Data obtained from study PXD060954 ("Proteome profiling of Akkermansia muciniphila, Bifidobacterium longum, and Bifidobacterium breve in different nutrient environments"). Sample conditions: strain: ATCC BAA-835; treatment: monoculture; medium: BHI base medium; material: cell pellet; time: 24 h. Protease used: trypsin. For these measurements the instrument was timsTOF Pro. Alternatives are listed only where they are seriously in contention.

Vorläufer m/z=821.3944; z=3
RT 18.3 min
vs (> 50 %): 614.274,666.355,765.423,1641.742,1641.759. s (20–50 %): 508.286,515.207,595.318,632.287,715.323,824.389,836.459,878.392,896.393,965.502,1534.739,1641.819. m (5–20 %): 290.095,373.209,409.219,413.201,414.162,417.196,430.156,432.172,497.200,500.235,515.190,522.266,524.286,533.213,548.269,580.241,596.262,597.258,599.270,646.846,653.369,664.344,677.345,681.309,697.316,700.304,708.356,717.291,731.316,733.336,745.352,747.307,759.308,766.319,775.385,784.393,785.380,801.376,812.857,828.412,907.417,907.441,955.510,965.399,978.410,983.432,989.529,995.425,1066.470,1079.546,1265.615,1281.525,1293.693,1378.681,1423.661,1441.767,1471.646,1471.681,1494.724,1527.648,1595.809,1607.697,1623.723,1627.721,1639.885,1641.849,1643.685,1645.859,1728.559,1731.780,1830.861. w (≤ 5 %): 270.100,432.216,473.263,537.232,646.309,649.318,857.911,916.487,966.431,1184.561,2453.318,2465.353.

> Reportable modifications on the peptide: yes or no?
Nope.

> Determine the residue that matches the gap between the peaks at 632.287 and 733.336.
Here the gap is 101.049, a match for threonine (T) with its residue mass of 101.048.

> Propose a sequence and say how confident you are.
SDQTTVTYSTIDANEAVASVAYR (99%)

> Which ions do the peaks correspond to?
y3 (409.219), y4 (508.286), y5 (595.318), y6 (666.355), y7 (765.423), y8 (836.459), y9 (965.502), y10 (1079.546), y12 (1265.615), y13 (1378.681), y17 (1830.861), b4 (432.172), b5 (533.213), b6 (632.287), b7 (733.336), b8 (896.393), b9 (983.432), y15-NH3^2+ (775.385), y17-NH3^2+ (907.441), b4-H2O (414.162), b5-H2O (515.207), b6-H2O (614.274), b7-H2O (715.323), b8-H2O (878.392), b10-H2O (1066.470), internal-STID (417.196), internal-DANE (430.156)